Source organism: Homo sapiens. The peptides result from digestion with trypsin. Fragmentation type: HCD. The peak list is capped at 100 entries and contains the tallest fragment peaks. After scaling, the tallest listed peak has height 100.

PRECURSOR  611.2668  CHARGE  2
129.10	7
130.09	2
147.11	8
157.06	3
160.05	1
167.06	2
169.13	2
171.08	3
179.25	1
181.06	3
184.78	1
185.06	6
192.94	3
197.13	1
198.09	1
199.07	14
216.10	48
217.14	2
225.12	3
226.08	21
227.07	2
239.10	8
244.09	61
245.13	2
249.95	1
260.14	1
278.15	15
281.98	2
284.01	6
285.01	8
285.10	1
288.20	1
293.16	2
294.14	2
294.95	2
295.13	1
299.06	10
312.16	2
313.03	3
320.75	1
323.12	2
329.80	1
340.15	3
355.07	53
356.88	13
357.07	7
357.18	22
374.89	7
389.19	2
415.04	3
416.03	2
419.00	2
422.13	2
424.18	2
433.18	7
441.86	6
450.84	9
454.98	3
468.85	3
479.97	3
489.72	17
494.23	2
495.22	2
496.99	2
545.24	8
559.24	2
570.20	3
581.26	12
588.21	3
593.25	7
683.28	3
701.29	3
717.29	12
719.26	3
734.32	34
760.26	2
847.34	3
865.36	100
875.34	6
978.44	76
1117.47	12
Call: NEIM[+15.9949]HSSEMK - favoured, 75%; NEIMH[+15.9949]SSEMK - outside chance, 20%
Same sequence; the site is what is uncertain.
Organism: Homo sapiens
Ion assignments under the best match: 129.10 y1-H2O, 130.09 y1-NH3, 147.11 y1, 216.10 a2, 226.08 b2-H2O, 227.07 b2-NH3, 244.09 b2, 260.14 y2-H2O, 278.15 y2, 285.10 int. M[+15.9949]H, 340.15 b3-NH3, 357.18 b3, 389.19 y3-H2O, 424.18 y7-H2O++, 433.18 y7++, 489.72 y8++, 494.23 y4, 545.24 y9-H2O++, 581.26 y5, 701.29 y6-NH3, 847.34 y7-H2O, 865.36 y7, 978.44 y8